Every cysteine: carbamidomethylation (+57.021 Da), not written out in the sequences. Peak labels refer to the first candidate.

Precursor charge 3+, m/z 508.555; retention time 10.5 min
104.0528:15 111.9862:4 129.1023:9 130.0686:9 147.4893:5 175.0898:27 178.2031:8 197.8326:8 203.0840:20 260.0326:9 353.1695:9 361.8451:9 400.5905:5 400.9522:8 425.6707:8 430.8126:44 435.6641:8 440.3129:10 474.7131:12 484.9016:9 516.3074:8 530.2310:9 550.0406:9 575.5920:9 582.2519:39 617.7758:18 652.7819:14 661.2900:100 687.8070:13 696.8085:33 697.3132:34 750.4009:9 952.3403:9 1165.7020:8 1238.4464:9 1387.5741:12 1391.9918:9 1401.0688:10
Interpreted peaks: {"104.0528": "immonium M", "175.0898": "a2", "203.0840": "b2", "353.1695": "y6 2+", "474.7131": "y9 2+", "530.2310": "y10-NH3 2+", "582.2519": "y11 2+", "617.7758": "y12 2+", "652.7819": "y13-NH3 2+", "661.2900": "y13 2+", "687.8070": "y14-H2O 2+", "696.8085": "y14 2+", "697.3132": "y14 2+ M+1"}
Assignment: MASASQGADDDGSRR [fairly confident]
Elemental formula: C56H94N22O26S | Theoretical neutral mass: 1522.6430 Da | Backbone bonds with an ion: 6 of 14 | Precursor neutral mass: 1522.643 Da

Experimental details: Experimental condition: run type: standard. The fragmentation method was HCD. Material: synthetic peptides.